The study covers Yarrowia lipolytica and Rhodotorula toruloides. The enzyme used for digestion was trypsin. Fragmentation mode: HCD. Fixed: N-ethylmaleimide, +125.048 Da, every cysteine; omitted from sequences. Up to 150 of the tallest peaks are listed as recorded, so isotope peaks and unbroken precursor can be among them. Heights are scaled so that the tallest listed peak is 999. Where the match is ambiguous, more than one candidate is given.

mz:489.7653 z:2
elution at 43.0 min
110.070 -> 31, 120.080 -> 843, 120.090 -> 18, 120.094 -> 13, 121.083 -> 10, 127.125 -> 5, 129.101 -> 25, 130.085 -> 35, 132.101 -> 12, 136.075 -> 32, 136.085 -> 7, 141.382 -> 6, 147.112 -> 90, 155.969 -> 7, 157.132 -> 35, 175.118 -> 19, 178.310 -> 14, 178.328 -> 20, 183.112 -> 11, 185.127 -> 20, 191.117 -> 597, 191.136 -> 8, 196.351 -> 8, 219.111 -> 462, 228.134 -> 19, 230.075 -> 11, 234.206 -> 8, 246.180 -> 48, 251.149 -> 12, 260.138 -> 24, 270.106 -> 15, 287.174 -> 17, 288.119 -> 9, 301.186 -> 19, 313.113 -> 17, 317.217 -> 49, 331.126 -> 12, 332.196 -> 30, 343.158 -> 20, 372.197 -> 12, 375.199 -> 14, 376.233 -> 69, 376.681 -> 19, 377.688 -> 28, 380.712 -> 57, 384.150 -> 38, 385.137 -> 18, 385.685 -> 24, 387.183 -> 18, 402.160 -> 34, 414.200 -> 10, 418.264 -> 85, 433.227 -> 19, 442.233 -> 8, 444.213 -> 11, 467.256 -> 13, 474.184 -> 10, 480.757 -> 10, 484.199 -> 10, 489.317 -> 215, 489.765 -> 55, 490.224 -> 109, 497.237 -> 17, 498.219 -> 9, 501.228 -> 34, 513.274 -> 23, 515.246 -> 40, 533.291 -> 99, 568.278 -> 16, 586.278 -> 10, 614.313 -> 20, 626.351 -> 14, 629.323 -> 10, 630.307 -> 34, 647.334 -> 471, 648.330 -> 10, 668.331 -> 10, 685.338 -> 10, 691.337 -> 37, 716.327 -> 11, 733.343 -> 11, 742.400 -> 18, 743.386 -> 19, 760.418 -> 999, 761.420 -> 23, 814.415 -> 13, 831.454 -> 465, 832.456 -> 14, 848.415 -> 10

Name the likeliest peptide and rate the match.
#1 FALNDTAVK - confident

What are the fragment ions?
y7 = 760.42; immonium F = 120.08; a2 = 191.12; y6 = 647.33; y8 = 831.45; b2 = 219.11; y5 = 533.29; y1 = 147.11; y4 = 418.26; y7^2 = 380.71; parent^2 = 489.77; y3 = 317.22; y2 = 246.18; int(AL-CO) = 157.13; y1-NH3 = 130.09; int(NDTA) = 402.16; y6-NH3 = 630.31; b3 = 332.20; y1-H2O = 129.10; y7 iso1 = 761.42; int(AL) = 185.13; int(LND) = 343.16; int(LN) = 228.13; y7-NH3 = 743.39; y7-H2O = 742.40; int(DTAV) = 387.18; int(NDT-H2O) = 313.11; int(DTA-H2O) = 270.11; y8 iso1 = 832.46; int(NDT) = 331.13; y7-NH3^2 = 372.20; b7-NH3 = 716.33; b7 = 733.34; int(ND) = 230.08; y6-H2O = 629.32; int(ALND) = 414.20; immonium F iso1 = 121.08; parent-H2O^2 = 480.76; int(DTA) = 288.12

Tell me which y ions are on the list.
y1, y2, y3, y4, y5, y6, y7 and y8.